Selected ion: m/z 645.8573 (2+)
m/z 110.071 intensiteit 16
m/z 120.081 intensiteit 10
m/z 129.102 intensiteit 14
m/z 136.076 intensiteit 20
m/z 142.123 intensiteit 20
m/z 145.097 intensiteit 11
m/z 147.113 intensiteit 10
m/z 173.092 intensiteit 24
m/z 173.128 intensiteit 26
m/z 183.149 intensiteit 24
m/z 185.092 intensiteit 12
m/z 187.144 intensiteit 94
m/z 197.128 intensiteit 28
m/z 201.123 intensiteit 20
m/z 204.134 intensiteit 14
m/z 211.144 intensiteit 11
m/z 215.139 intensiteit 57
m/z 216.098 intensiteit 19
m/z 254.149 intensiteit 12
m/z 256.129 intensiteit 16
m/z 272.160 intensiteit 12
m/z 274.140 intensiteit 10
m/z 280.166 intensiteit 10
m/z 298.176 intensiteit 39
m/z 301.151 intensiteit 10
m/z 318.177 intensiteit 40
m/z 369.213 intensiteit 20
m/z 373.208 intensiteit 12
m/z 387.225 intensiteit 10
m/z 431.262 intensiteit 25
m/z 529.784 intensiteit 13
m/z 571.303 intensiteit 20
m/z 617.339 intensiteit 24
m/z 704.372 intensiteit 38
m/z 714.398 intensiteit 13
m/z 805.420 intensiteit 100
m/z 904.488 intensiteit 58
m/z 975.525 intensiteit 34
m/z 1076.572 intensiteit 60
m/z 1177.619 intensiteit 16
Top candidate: ITTAVTSWLNGK
Est. probability: 99%
Formula: C58H95N15O18 | Calculated mass: 1289.6980 Da | Error: +1.6 ppm | Intensity explained: 83% | Cleavages seen: 11 of 11 | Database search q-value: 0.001 | Protein match: Peptidyl-prolyl cis-trans isomerase (A0A0F7SEU3) | Residues: 112-123
Peak annotations:
129.10,y1-H2O+
145.10,TA-CO internal
147.11,y1+
173.09,TA internal
173.13,VT-CO internal
187.14,a2+
197.13,b2-H2O+
201.12,VT internal
204.13,y2+
215.14,b2+
254.15,TAV-H2O internal
256.13,TTA-H2O internal
272.16,TAV internal
274.14,TTA internal
298.18,b3-H2O+
301.15,y3-NH3+
318.18,y3+
369.21,b4-H2O+
373.21,TTAV internal
387.23,b4+
431.26,y4+
529.78,y10-H2O++
617.34,y5+
704.37,y6+
805.42,y7+
904.49,y8+
975.53,y9+
1076.57,y10+
1177.62,y11+

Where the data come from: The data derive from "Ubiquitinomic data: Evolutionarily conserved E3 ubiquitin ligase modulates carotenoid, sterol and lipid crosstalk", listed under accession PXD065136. The material is from Phaffia rhodozyma. Sample details: strain: CBS 6938; genotype: wild type; material: cells; time: 12 h culture; extract: K-ε-GG ubiquitin remnant peptide enrichment. Peptides were produced with trypsin as the protease. Instrument: Q Exactive HF-X, HCD.